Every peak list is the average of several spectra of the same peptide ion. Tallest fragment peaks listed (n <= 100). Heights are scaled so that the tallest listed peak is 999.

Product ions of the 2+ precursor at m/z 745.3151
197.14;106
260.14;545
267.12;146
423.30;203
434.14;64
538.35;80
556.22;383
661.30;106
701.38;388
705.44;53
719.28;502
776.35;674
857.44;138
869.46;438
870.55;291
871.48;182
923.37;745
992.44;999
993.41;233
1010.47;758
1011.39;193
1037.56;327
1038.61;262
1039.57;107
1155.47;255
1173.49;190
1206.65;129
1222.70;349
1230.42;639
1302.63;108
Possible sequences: {"HDTSDYGFSYGAGL": "confident"}
Modified residues: none | Formula: C66H88N16O24 | Calculated monoisotopic mass: 1488.6157 Da | Bonds covered: 7 of 13 | Source protein: Outer membrane protein X (ompX, P0A917) | Location: 123-136 | Organism: Escherichia coli
Assignments: 260.14 -> y3 | 556.22 -> b5 | 719.28 -> b6 | 776.35 -> b7 | 923.37 -> b8 | 1010.47 -> b9 | 1173.49 -> b10 | 1230.42 -> b11 | 423.30 -> b4-H2O | 538.35 -> b5-H2O | 701.38 -> b6-H2O | 992.44 -> b9-H2O | 1155.47 -> b10-H2O | 993.41 -> b9-H2O isotope | 1011.39 -> b9 isotope

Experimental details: Derived from Escherichia coli. MS2 fragmentation method: HCD. Expect fragment mass errors of up to 0.5 m/z.